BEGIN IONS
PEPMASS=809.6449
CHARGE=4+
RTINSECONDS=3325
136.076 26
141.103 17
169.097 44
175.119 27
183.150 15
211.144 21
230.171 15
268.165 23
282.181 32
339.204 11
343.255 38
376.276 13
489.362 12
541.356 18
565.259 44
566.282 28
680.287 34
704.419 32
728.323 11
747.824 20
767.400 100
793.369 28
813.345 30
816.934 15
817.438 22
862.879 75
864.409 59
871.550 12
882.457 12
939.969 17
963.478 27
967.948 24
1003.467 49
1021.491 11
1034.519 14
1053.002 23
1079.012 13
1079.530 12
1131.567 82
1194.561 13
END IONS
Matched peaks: none
What it could be: none found
Observed mass: 3234.550 Da

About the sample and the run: The analysed material came from Rattus norvegicus. Sample conditions: material: adenohypophysis; multiplexed conditions: negative control and GnRH (gonadorelin) treated. Digest: trypsin. Fragmentation was carried out by HCD, with Q Exactive HF as the instrument.